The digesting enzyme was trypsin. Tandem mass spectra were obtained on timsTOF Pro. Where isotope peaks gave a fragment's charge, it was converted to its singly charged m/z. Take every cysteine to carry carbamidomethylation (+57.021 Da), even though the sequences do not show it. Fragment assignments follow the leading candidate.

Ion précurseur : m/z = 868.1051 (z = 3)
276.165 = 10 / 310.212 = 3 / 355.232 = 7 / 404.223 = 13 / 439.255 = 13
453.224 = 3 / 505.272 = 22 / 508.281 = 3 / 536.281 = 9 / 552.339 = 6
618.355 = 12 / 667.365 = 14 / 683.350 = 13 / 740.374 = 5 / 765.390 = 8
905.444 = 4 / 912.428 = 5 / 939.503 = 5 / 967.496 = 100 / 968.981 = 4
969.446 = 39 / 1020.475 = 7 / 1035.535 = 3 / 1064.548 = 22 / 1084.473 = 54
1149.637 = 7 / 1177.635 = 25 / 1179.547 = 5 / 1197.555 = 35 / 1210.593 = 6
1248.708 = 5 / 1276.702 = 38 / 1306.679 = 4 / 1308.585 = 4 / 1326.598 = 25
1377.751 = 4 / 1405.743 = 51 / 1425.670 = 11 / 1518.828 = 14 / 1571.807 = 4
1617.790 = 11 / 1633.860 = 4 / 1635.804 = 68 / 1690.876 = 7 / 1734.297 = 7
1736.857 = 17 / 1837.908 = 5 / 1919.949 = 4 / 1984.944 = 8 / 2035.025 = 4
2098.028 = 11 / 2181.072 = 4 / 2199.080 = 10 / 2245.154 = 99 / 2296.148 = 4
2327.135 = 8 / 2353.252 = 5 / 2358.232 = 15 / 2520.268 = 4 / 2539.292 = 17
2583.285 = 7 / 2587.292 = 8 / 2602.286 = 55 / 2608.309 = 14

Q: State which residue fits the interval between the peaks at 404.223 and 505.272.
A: The residue mass of threonine (T) is 101.048, which matches the gap of 101.049.

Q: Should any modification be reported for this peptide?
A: Yes. Modification entry: oxidation on M17 and oxidation on M18.

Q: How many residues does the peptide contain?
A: Number of residues: 23.

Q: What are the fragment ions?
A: y2 (276.165), y3 (404.223), y4 (505.272), y5 (618.355), y6 (765.390), y7 (912.428), y8 (969.446), y9 (1084.473), y10 (1197.555), y11 (1326.598), y12 (1425.670), y14 (1635.804), y17 (1919.949), b5 (536.281), b6 (683.350), b7 (740.374), b9 (967.496), b10 (1064.548), b11 (1177.635), b12 (1276.702), b13 (1405.743), b14 (1518.828), b15 (1633.860), b16 (1690.876), b17 (1837.908), b18 (1984.944), b19 (2098.028), b20 (2199.080), b21 (2327.135), y8-CH4SO (905.444), y9-CH4SO (1020.475), y10-H2O (1179.547), y11-H2O (1308.585), y14-CH4SO (1571.807), y14-H2O (1617.790), b20-H2O (2181.072), a9 (939.503), a11 (1149.637), a12 (1248.708), a13 (1377.751), precursor (2602.286), int. VPL (310.212), int. PLVE (439.255), int. PLVEI (552.339), int. PLVEID (667.365)

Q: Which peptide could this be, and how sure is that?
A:
* DGHLLFGQVPLVEIDGM(+15.99)M(+15.99)LTQTR - confident, 99%

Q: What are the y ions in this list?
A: y2, y3, y4, y5, y6, y7, y8, y9, y10, y11, y12, y14 and y17.

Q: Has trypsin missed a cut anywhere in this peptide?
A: No missed sites.